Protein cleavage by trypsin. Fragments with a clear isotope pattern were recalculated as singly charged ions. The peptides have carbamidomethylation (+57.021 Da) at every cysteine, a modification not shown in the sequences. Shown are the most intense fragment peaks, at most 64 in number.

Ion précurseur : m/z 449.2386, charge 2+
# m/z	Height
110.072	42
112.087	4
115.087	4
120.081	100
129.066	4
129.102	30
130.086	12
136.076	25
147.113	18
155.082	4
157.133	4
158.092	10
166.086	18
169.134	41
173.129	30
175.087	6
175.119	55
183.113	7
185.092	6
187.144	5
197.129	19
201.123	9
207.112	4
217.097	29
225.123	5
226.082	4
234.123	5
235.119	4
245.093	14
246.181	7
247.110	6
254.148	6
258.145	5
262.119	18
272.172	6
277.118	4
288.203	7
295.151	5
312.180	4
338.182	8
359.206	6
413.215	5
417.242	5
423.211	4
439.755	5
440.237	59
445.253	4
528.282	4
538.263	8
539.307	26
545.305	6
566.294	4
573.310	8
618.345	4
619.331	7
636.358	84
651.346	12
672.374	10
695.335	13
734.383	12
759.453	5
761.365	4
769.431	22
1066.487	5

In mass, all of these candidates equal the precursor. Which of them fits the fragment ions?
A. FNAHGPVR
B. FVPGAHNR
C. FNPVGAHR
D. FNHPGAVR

Result: C, FNPVGAHR. b and y ions with a match: 3 for A, 1 for B, 6 for C and 3 for D.

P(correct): 99%
Identified fragments: [(110.072, "H immonium"), (112.087, "R-NH3 immonium"), (120.081, "F immonium"), (129.066, "int(GA)"), (158.092, "y1-NH3"), (169.134, "int(PV-CO)"), (175.119, "y1"), (197.129, "int(PV)"), (234.123, "a2"), (245.093, "b2-NH3"), (254.148, "int(PVG)"), (262.119, "b2"), (295.151, "y2-NH3"), (312.180, "y2"), (423.211, "y4-NH3"), (440.237, "y4"), (539.307, "y5"), (619.331, "y6-NH3"), (636.358, "y6")]